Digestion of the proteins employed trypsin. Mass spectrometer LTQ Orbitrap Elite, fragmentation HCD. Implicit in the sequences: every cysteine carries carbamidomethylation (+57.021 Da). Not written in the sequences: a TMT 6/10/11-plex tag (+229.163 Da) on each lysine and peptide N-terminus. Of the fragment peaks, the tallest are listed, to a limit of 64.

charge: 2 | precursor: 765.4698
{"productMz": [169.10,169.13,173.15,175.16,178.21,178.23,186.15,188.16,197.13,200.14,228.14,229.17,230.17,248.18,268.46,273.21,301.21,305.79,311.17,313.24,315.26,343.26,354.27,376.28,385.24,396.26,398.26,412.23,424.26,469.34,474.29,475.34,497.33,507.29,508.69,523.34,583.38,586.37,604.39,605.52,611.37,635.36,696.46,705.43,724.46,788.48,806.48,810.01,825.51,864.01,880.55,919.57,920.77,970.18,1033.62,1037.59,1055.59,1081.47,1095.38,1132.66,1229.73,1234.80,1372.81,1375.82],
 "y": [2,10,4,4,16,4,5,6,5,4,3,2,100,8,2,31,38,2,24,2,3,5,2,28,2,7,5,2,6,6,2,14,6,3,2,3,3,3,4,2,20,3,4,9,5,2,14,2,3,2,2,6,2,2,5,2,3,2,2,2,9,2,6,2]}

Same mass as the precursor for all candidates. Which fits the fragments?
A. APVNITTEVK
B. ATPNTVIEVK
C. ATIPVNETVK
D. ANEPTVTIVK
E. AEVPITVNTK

Option A, APVNITTEVK. Count of matched b and y ions: 16 for A, 6 for B, 7 for C, 5 for D and 3 for E.

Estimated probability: 99%
Fragment matches: {"int. PV-CO": 169.13, "int. PV": 197.13, "int. NI-CO": 200.14, "int. NI": 228.14, "whole tag": 230.17, "a(1)": 273.21, "b(1)": 301.21, "int. PVN": 311.17, "y(1)": 376.28, "b(2)": 398.26, "int. PVNI": 424.26, "a(3)": 469.34, "y(2)": 475.34, "b(3)": 497.33, "a(4)": 583.38, "y(3)-H2O": 586.37, "y(3)": 604.39, "b(4)": 611.37, "a(5)": 696.46, "y(4)": 705.43, "b(5)": 724.46, "y(5)-H2O": 788.48, "y(5)": 806.48, "b(6)": 825.51, "y(6)": 919.57, "y(7)": 1033.62, "b(8)-H2O": 1037.59, "b(8)": 1055.59, "y(8)": 1132.66, "y(9)": 1229.73}